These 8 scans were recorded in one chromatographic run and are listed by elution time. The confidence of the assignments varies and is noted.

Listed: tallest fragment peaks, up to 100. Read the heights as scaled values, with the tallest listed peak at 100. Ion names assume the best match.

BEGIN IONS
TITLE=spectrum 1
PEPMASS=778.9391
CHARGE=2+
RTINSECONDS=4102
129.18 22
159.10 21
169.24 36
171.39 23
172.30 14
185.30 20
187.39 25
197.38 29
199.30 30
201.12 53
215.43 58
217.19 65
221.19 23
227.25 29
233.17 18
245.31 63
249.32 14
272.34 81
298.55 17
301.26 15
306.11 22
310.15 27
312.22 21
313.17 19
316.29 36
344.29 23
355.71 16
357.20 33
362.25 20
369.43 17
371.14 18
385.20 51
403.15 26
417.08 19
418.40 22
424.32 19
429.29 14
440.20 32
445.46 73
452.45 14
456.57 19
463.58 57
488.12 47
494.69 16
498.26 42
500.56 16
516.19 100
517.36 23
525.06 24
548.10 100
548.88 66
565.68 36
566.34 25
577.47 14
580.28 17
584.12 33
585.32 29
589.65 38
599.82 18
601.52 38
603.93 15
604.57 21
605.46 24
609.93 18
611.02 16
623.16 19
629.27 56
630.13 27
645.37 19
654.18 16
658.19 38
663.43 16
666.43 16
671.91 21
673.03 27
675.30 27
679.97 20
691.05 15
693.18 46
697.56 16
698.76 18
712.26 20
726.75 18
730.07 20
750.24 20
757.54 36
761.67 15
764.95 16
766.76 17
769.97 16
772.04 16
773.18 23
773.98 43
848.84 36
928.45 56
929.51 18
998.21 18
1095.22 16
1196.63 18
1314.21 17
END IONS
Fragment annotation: y4 = 418.40 | y5 +K[Carbamyl] = 589.65 | y8 +PEL = 928.45 | b2 +MI = 245.31 | b3 +A = 316.29 | b4 +E = 445.46 | b5 +A = 516.19 | b6 +I = 629.27 | y1-H2O = 129.18 | b2-H2O = 227.25 | b5-H2O = 498.26 | a2 = 217.19 | precursor-H2O²⁺ = 769.97 | b5 13C = 517.36 | b6 13C = 630.13 | y8 13C = 929.51
Interpretation: MIAEAIPELK[Carbamyl]ASIK (high, 85%); other (very low, 15%)

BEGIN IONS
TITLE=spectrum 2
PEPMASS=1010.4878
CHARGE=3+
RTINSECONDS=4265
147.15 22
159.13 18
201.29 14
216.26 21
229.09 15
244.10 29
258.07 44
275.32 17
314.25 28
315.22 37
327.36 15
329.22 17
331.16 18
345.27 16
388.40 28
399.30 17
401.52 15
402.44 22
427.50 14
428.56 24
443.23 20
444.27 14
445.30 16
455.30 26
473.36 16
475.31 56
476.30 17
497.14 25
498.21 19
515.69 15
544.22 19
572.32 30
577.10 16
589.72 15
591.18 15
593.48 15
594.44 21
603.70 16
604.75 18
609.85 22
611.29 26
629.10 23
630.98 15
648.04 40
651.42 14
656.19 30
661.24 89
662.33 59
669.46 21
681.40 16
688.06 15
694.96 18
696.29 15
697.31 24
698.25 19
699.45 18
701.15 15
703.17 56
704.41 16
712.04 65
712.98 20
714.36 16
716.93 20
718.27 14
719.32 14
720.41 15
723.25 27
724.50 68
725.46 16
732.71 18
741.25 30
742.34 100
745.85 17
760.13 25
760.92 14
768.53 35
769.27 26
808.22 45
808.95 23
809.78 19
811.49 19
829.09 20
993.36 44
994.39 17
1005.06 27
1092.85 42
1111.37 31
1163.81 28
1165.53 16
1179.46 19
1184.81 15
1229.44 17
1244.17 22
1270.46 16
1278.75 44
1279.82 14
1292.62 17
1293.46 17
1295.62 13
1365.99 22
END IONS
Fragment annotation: y1 +K = 147.15 | y2 +Q = 275.32 | y3 +L = 388.40 | y4 +S = 475.31 | y6 +GE = 661.24 | y7 +F = 808.22 | y9 +NA = 993.36 | y10 +V = 1092.85 | y12 +DA = 1278.75 | b3 +SGL = 258.07 | b4 +S = 345.27 | b5 +Q = 473.36 | b6 +V = 572.32 | b12 = 1295.62 | b14²⁺ +QL = 769.27 | b21²⁺ = 1111.37 | b5-H2O = 455.30 | y4 13C = 476.30 | y9 13C = 994.39 | y12 13C = 1279.82
Interpretation: SGLSQVN[Deamidated]QHDIDQLQSDAVNAFGESLQK (very low, 25%); SGLSQVNQHDIDQLQ[Deamidated]SDAVNAFGESLQK (very low, 25%); SGLSQVNQ[Deamidated]HDIDQLQSDAVNAFGESLQK (very low, 15%); SGLSQVNQHDIDQ[Deamidated]LQSDAVNAFGESLQK (very low, 15%); other (very low, 20%)
The doubt is over which residue is modified.

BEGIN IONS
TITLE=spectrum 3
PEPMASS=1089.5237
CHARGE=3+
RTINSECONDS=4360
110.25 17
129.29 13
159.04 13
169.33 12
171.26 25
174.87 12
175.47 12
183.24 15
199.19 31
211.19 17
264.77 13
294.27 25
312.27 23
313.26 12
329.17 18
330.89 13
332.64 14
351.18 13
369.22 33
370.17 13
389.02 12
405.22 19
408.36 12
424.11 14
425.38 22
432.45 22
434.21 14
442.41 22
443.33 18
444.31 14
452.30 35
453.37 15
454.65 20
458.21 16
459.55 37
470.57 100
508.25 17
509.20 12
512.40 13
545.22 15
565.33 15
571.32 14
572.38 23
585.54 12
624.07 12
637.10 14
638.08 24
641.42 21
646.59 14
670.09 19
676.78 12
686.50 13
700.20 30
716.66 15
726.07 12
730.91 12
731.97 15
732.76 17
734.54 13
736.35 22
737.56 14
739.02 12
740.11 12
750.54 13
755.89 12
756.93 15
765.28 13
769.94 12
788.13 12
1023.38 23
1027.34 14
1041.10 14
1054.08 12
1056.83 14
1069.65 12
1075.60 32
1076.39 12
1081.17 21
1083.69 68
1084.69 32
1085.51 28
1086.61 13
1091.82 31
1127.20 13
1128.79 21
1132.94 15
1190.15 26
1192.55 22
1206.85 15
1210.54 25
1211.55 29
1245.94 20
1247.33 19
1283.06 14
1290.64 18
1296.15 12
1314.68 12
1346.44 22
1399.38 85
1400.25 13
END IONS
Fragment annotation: none
Interpretation: not identified

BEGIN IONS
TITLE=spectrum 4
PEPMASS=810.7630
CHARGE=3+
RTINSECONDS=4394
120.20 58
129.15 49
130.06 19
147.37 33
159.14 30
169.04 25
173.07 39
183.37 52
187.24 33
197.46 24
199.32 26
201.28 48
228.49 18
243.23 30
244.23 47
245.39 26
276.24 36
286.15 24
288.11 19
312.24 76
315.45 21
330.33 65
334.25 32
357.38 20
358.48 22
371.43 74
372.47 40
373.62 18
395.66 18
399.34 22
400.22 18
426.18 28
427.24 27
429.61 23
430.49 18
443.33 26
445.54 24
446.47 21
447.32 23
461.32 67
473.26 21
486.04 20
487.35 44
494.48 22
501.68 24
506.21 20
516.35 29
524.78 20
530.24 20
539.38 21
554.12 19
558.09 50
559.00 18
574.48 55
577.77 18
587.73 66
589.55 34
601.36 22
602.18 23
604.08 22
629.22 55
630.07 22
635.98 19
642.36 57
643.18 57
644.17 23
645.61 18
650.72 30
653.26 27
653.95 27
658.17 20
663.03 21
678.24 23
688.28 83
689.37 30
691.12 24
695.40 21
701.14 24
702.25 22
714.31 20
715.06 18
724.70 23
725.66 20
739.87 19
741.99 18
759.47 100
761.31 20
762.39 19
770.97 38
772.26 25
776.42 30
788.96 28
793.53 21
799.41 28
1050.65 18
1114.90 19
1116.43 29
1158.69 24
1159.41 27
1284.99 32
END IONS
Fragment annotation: y1 +K = 147.37 | y4 +SNL = 461.32 | y5 +L = 574.48 | y6 +N = 688.28 | y7 +A = 759.47 | y12²⁺ = 642.36 | y14²⁺ +KE = 770.97 | y19²⁺ = 1050.65 | y21²⁺ +SE = 1158.69 | b2 +IS = 201.28 | b3 +E = 330.33 | b4 +L = 443.33 | b6 +DA = 629.22 | b7 +F = 776.42 | b12²⁺ = 658.17 | b13²⁺ +L = 714.31 | y1-H2O = 129.15 | b3-H2O = 312.24 | a2 = 173.07 | y16³⁺ or a6 = 601.36 | imm F = 120.20 | b6 13C = 630.07 | y6 13C = 689.37
Interpretation: ISELDAFLKEPALNEANLSNLK with an M+1 precursor (low, 45%); ISELDAFLKEPALN[Deamidated]EANLSNLK (very low, 30%); other (very low, 25%)
The extra dalton could be deamidation or an isotope peak.

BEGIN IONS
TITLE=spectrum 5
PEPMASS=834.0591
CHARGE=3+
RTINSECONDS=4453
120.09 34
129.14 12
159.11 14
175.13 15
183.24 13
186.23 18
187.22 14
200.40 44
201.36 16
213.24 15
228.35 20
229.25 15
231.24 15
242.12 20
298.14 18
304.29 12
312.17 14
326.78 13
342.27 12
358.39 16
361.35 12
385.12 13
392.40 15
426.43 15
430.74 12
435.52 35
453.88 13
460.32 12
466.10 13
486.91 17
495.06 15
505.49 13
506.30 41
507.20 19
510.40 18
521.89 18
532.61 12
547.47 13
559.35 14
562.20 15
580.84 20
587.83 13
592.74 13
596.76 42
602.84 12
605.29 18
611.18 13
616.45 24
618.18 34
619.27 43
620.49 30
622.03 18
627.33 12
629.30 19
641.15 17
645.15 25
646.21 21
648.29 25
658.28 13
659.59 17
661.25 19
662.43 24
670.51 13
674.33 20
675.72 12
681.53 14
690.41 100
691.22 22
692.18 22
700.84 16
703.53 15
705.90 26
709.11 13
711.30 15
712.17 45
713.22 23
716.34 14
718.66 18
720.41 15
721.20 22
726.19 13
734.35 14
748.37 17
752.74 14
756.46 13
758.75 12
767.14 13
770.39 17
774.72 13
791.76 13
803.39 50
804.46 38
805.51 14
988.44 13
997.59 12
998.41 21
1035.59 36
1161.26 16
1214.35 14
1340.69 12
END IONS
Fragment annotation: y1 +R = 175.13 | y2 +E = 304.29 | y3 +M = 435.52 | y4 +A = 506.30 | y5 +L = 619.27 | y6 +A = 690.41 | y7 +L = 803.39 | y9 +NA = 988.44 | y9²⁺ = 495.06 | y11²⁺ +TA = 580.84 | y13²⁺ +QF = 718.66 | b5 = 547.47 | b6 +D = 662.43 | b10²⁺ = 596.76 | b11²⁺ +F = 670.51 | b12²⁺ +T = 721.20 | b13²⁺ +A = 756.46 | b18²⁺ = 997.59 | a2 = 159.11 | imm F = 120.09 | y6 13C = 691.22
Interpretation: EGMTKDEC[Carbamidomethyl]LQFTANALALAMER with an M+1 precursor (high, 85%); other (very low, 15%)

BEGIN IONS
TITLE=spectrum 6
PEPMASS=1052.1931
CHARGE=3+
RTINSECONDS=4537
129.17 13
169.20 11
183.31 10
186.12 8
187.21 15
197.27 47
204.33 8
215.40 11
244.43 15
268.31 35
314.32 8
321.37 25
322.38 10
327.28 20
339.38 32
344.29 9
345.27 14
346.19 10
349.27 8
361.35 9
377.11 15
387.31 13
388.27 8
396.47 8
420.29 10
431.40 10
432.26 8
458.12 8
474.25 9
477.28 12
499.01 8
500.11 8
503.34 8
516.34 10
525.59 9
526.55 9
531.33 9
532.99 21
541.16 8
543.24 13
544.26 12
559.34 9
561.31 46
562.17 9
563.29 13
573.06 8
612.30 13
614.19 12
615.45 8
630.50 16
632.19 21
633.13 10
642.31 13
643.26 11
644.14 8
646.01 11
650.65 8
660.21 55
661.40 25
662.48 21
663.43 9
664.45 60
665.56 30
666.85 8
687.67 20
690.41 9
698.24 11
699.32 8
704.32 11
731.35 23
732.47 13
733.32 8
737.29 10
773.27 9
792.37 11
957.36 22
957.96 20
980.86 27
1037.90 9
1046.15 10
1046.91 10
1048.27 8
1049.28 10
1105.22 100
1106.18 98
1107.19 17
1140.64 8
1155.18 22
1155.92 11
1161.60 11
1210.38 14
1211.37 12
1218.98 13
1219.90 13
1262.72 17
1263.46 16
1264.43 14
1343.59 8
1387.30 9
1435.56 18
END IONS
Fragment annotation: y3 +SSK = 321.37 | y4 +V = 420.29 | y6 +PF = 664.45 | y7 +K = 792.37 | y20²⁺ = 1105.22 | y23²⁺ +SEV = 1262.72 | b2 +LT = 215.40 | b6 = 630.50 | y1-H2O = 129.17 | b2-H2O = 197.27 | b3-H2O = 268.31 | b6-H2O = 612.30 | a2 = 187.21 | precursor-H2O³⁺ = 1046.15 | y6 13C = 665.56
Interpretation: LTAPSC[Carbamidomethyl]SEVPLQGYQQALEASMKPFVSSK with an M+1 precursor (high, 85%); other (very low, 15%)

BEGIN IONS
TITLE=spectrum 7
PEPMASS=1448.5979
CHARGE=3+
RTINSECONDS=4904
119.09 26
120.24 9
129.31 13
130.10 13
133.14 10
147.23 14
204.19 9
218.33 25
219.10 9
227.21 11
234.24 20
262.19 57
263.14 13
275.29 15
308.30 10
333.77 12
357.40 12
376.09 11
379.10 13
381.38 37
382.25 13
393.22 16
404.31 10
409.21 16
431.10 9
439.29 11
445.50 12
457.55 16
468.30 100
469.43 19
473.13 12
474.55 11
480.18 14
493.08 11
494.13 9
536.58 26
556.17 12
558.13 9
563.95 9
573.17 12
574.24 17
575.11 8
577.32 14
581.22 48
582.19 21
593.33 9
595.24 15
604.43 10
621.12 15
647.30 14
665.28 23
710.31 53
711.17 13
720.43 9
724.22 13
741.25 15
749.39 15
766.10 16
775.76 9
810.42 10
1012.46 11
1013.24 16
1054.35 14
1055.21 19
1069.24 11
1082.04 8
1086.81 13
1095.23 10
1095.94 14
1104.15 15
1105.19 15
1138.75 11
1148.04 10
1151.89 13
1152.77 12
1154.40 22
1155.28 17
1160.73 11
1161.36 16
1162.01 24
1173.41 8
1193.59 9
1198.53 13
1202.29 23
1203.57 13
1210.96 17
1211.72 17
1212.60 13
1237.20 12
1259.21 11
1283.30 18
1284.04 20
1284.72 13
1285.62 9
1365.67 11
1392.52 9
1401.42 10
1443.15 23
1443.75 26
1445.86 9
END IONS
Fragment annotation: y1 +K = 147.23 | y2 +A = 218.33 | y3 +Y = 381.38 | y4 +S = 468.30 | y5 +L = 581.22 | y6 +E = 710.31 | y18²⁺ = 1069.24 | b2 +TC[Carbamidomethyl] = 262.19 | b3 +N = 376.09 | b5 +C[Carbamidomethyl]E = 665.28 | b9 = 1173.41 | b18²⁺ = 1104.15 | b19²⁺ +I = 1160.73 | b20²⁺ +T = 1210.96 | b5-H2O = 647.30 | a2 = 234.24 | y3 13C = 382.25 | y4 13C = 469.43 | y5 13C = 582.19 | y6 13C = 711.17
Interpretation: TC[Carbamidomethyl]NC[Carbamidomethyl]ETEDYGEKFDENDVITC[Carbamidomethyl]FANFETDEVELSYAK with an M+1 precursor (low, 50%); TC[Carbamidomethyl]NC[Carbamidomethyl]ETEDYGEKFDENDVITC[Carbamidomethyl]FAN[Deamidated]FETDEVELSYAK (very low, 10%); TC[Carbamidomethyl]NC[Carbamidomethyl]ETEDYGEKFDEN[Deamidated]DVITC[Carbamidomethyl]FANFETDEVELSYAK (very low, 10%); other (very low, 30%)

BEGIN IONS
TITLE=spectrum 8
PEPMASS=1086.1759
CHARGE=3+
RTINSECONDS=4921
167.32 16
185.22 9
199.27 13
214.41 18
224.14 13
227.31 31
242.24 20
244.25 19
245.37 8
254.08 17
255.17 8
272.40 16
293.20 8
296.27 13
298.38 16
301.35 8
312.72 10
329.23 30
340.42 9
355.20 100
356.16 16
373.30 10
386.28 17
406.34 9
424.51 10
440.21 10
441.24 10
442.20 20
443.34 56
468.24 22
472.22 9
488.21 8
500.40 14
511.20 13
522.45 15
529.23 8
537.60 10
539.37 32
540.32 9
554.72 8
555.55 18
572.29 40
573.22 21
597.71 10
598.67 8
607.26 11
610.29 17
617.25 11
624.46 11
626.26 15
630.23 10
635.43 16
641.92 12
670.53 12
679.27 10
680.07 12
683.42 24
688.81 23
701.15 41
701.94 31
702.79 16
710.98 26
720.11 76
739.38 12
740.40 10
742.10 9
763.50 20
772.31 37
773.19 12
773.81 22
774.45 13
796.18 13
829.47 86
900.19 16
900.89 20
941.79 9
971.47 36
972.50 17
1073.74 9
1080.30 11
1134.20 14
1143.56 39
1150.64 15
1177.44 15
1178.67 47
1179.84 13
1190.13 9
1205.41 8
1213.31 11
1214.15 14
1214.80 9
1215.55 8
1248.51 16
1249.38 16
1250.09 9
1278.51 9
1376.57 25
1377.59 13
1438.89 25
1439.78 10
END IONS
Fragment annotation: y3 +GPR = 329.23 | y4 +G = 386.28 | y5 +G = 443.34 | y6 +E = 572.29 | y7 +E = 701.15 | y8 +A = 772.31 | y9 +G = 829.47 | y11 +AA = 971.47 | y15 = 1438.89 | y15²⁺ = 720.11 | y16²⁺ +S = 763.50 | y24²⁺ = 1190.13 | b4 = 373.30 | b5 +D = 488.21 | b6 +F = 635.43 | b10 = 1177.44 | b11 +A = 1248.51 | b12 +Q = 1376.57 | b12²⁺ = 688.81 | b22²⁺ = 1178.67 | b23²⁺ +A = 1214.15 | b4-H2O = 355.20 | b6-H2O = 617.25 | b4-H2O 13C = 356.16 | y8 13C = 773.19 | y11 13C = 972.50 | b12 13C = 1377.59 | y15 13C = 1439.78
Interpretation: DSLGDFIEHYAQLGPSSPEQLAAGAEEGGGPR with an M+1 precursor (moderate, 75%); DSLGDFIEHYAQLGPSSPEQ[Deamidated]LAAGAEEGGGPR (very low, 15%)
The extra dalton could be deamidation or an isotope peak.

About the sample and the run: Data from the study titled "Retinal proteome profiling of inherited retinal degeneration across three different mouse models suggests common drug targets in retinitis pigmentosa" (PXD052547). The sample analysed here came from Mus musculus. The study profiles the retinal proteome of three inherited retinal degeneration mouse models (rd10, RhoP23H/WT and Rpe65 knockout) against age- and sex-matched wild-type mice to find shared disease pathways and drug targets in retinitis pigmentosa. Cohorts were raised at two institutions and measured in three facilities with data-dependent or data-independent acquisition. The runs here are P23H heterozygous retinas from one data-dependent acquisition cohort. Recorded for this sample: material: retina; genotype: RhoP23H/WT heterozygous; health: retinitis pigmentosa model (autosomal dominant). Proteins were cut into peptides with trypsin. Which instrument and fragmentation? Orbitrap Fusion Lumos and HCD. Low-resolution MS/MS; allow 0.5 m/z on fragment masses.